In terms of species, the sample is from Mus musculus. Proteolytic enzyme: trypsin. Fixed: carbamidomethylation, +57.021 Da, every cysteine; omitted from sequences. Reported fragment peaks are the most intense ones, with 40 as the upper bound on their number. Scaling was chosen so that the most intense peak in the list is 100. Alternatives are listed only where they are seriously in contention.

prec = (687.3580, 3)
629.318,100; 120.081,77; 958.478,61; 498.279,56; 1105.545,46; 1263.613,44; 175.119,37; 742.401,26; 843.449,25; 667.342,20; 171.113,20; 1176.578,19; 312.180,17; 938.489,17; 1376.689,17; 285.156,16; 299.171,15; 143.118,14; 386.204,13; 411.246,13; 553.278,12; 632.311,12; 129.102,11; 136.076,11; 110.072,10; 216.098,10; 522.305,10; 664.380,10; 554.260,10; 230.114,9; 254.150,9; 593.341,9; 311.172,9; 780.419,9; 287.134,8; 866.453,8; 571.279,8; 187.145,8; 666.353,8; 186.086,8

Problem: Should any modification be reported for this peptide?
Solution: Yes: formylation on S12.

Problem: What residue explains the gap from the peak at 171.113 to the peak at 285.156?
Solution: The spacing comes out at 114.043. That corresponds to asparagine (N), residue mass 114.043.

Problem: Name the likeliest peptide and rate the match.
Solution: {"LGNTQGIISAFS(fo)TIMSVHR": "strong, 90%"}

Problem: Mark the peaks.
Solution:
110.072: imm. H
120.081: imm. F
143.118: a2
171.113: b2
175.119: y1
186.086: int(QG)
216.098: int(NT)
230.114: int(TQ)
285.156: b3
287.134: int(TQG)
299.171: int(QGI)
312.180: y2
386.204: b4
411.246: y3
498.279: y4
553.278: y9²⁺
554.260: b6-NH3
571.279: b6
629.318: y5
632.311: y11²⁺
666.353: b7-H2O
667.342: b7-NH3
742.401: y6
780.419: b8-NH3
843.449: y7
938.489: b10-NH3
958.478: y8
1105.545: y9
1176.578: y10
1263.613: y11
1376.689: y12

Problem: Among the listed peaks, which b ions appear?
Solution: b2, b3, b4 and b6.